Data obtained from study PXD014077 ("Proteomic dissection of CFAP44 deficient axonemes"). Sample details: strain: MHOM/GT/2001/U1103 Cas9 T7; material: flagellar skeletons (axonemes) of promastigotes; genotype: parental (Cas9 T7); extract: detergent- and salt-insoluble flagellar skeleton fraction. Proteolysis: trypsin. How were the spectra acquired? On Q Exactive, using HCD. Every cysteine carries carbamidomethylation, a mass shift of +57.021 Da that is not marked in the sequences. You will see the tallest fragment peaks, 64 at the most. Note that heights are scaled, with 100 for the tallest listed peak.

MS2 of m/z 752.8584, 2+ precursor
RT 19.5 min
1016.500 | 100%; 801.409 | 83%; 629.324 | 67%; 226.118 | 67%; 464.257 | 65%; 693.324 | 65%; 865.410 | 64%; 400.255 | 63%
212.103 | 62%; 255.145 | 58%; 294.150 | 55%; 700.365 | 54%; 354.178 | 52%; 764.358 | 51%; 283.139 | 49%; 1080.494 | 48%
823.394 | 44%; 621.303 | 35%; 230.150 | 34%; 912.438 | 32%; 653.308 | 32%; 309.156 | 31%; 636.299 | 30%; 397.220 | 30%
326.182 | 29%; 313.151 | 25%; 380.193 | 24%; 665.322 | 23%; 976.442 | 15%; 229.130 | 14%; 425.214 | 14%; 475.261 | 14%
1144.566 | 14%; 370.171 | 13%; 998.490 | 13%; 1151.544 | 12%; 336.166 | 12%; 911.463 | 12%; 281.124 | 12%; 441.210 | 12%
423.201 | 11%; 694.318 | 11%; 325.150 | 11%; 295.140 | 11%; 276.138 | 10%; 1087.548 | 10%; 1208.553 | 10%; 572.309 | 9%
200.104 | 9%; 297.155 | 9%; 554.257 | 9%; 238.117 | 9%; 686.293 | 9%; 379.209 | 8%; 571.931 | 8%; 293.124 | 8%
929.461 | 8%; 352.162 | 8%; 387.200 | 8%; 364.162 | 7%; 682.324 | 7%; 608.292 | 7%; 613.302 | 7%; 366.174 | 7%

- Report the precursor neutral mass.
  First m/z − 1.00728, then × 2: 1503.702 Da.

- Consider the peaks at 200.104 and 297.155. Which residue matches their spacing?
  The difference is 97.051, which corresponds to proline (P), residue mass 97.053.

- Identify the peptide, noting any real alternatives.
  AAGPGASQTAGGN(deam)GLM(ox)K
How sure: confident, 98%

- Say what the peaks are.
  200.104: b(3), 212.103: internal-GPG, 226.118: internal-AGP, 230.150: y(2)-CH4SO, 276.138: y(2)-H2O, 283.139: internal-AGPG, 294.150: y(2), 297.155: b(4), 313.151: internal-PGAS, 326.182: a(5), 336.166: b(5)-H2O, 354.178: b(5), 397.220: a(6), 400.255: y(4)-CH4SO, 425.214: b(6), 441.210: internal-PGASQ, 464.257: y(4), 629.324: y(7)-CH4SO, 636.299: y(6), 653.308: y(14)^2, 693.324: y(7), 700.365: y(8)-CH4SO, 764.358: y(8), 801.409: y(9)-CH4SO, 865.410: y(9), 976.442: y(10)-NH3, 1016.500: y(11)-CH4SO, 1080.494: y(11), 1144.566: y(13)-CH4SO, 1151.544: y(12), 1208.553: y(13)

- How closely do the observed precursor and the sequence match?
  From the calculated m/z, 752.8567, an error of +2.3 ppm follows.